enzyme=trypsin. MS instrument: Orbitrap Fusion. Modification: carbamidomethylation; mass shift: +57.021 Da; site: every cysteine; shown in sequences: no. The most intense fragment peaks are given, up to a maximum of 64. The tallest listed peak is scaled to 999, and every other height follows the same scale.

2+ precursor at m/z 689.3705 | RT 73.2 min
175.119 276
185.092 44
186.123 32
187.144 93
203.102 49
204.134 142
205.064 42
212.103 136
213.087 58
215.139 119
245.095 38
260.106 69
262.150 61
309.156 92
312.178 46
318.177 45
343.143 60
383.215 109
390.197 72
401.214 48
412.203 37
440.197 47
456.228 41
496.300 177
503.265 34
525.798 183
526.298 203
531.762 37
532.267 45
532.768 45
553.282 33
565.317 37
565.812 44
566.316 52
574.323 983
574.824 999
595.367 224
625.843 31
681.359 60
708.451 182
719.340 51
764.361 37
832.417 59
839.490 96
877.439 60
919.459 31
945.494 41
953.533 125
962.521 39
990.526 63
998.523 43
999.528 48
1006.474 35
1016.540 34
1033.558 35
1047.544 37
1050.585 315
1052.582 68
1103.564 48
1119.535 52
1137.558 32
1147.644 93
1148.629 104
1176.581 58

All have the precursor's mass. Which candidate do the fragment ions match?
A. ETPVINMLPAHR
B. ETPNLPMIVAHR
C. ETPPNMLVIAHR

C = ETPPNMLVIAHR.

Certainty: 0.99
Peak annotations: 175.119 is y1 +R, 312.178 is y2 +H, 383.215 is y3 +A, 496.300 is y4 +I, 595.367 is y5 +V, 708.451 is y6 +L, 839.490 is y7 +M, 953.533 is y8 +N, 1050.585 is y9 +P, 525.798 is y9 2+, 1147.644 is y10 +P, 574.323 is y10 2+, 1033.558 is y9-NH3, 565.812 is y10-NH3 2+, 213.087 is b2-H2O, 203.102 is a2, 212.103 is int PN, 309.156 is int PPN, 343.143 is int PNM, 440.197 is int PPNM, 456.228 is int PNML, 553.282 is int PPNML, 526.298 is y9 2+ isotope, 566.316 is y10-NH3 2+ isotope, 574.824 is y10 2+ isotope